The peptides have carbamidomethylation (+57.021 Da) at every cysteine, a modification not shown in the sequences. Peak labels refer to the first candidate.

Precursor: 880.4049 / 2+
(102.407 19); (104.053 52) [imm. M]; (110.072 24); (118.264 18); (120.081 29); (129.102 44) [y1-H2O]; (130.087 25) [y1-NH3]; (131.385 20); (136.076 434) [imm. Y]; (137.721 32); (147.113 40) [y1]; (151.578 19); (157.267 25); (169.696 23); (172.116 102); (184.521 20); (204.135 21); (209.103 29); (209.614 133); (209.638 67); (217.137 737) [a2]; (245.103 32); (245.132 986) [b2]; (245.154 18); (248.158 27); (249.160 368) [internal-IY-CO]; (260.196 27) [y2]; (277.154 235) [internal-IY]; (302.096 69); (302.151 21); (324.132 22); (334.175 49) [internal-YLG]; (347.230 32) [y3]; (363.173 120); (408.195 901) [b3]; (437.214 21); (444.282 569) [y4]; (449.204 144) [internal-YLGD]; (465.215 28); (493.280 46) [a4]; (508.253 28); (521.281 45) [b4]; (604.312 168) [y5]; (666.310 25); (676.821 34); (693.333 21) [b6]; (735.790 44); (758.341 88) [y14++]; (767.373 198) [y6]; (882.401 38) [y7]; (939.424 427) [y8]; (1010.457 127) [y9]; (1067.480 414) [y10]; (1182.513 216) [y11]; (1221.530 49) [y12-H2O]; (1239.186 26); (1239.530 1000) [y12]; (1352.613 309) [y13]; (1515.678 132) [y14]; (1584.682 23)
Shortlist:
#1 MIYLGDGAGDYCPSLK (prob. 99%)
Mods: only the fixed ones | Chemical formula: C77H118N18O25S2 | Calculated mass: 1758.7957 Da | Precursor mass error: -0.3 ppm | Intensity explained: 88% | Neutral mass: 1758.795 Da | Residues the ladder does not order: M1-I2

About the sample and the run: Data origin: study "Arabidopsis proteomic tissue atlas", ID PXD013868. Material from Arabidopsis thaliana was analysed. Conditions of this sample: strain: Columbia-0; genotype: wild type. Digest: trypsin. Instrument = Q Exactive HF; fragmentation = HCD.